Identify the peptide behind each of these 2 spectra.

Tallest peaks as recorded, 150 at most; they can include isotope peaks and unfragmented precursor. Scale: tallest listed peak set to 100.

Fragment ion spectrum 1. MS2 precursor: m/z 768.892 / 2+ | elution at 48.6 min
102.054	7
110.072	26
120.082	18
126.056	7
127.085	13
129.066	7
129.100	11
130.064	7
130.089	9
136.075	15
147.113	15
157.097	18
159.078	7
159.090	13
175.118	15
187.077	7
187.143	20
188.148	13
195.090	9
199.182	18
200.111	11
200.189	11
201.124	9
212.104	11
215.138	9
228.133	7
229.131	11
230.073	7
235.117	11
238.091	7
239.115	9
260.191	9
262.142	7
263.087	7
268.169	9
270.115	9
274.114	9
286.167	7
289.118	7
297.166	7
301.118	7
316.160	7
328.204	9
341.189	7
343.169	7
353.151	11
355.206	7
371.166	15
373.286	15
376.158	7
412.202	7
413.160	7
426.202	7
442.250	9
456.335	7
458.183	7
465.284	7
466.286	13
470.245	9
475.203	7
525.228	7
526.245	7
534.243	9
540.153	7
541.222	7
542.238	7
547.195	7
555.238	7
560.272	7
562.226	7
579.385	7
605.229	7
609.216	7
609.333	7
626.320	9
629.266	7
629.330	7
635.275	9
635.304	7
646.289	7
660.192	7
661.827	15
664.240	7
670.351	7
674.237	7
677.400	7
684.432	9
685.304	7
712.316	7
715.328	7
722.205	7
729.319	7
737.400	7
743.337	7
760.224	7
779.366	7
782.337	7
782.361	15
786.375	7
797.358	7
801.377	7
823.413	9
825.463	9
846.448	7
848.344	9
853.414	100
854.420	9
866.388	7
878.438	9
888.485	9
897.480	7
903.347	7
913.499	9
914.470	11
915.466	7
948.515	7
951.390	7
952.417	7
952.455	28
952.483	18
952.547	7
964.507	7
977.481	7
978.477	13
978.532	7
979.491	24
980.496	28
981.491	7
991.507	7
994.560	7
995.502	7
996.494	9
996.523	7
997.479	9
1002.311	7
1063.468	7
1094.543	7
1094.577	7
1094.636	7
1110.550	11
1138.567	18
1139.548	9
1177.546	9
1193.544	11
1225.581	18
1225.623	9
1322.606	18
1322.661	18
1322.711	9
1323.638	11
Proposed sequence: ITPSWVAFTETER (firm)
Modifications: none | Molecular formula: C70H105N17O22 | Explained intensity: 21% | Precursor neutral mass: 1535.769 Da
Assignments:
- imm(E), 102.054
- imm(F), 120.082
- imm(W), 159.090
- y1, 175.118
- a2, 187.143
- b2, 215.138
- y4, 534.243
- y5, 635.304
- y11++, 661.827
- b7-H2O, 737.400
- y6, 782.361
- y7, 853.414
- y7 M+1, 854.420
- y8, 952.483
- y9, 1138.567
- y10, 1225.581
- y11, 1322.661

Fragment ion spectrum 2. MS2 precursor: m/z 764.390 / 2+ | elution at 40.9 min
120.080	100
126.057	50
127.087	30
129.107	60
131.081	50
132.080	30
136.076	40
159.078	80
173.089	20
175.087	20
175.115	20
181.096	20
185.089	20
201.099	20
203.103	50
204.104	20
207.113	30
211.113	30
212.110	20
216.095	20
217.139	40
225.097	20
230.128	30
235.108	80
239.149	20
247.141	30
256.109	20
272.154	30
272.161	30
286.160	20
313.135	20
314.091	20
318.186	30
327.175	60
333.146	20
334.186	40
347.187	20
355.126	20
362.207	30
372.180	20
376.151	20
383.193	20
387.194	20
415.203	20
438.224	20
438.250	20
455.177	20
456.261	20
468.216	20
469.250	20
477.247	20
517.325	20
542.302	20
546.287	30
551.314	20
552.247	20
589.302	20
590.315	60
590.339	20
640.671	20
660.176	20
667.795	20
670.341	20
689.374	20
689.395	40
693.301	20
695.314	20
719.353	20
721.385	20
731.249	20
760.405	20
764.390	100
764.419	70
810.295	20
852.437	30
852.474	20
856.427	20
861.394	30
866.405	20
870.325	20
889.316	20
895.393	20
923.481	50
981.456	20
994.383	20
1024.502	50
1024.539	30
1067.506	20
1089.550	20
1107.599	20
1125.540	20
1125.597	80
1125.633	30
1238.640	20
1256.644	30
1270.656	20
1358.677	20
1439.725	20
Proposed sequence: SALMTTAYVIDNTK (firm)
Modifications: none | Molecular formula: C66H110N16O23S | Explained intensity: 22% | Precursor neutral mass: 1526.765 Da
Assignments:
- a2, 131.081
- imm(Y), 136.076
- b2, 159.078
- b3, 272.161
- y3, 362.207
- y5, 590.315
- y6, 689.374
- prec++, 764.390
- y7, 852.437
- y8, 923.481
- y9, 1024.539
- y10, 1125.597
- y11, 1256.644

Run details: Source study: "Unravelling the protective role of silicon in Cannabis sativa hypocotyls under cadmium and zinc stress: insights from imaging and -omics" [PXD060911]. Sample origin: Cannabis sativa. The study asks how cadmium and zinc stress affect bast fibre formation in young hemp hypocotyls, and whether silicon protects against them. Plants were grown as control, silicon alone, cadmium, cadmium plus silicon, zinc, and zinc plus silicon, with 4 biological replicates each. Hypocotyl cell wall proteins were extracted in fractions and analysed by proteomics alongside microscopy. About 50 mg hypocotyl lysed (PreOmics iST), homogenized, sequentially extracted into 3 cell wall protein fractions, Bradford quantified, 50 µg digested (iST); nanoLC (Eksigent NanoLC-425) coupled to TripleTOF 6600+. Digestion of the proteins employed trypsin. Instrument used: TripleTOF 6600. Fragmentation used: CID.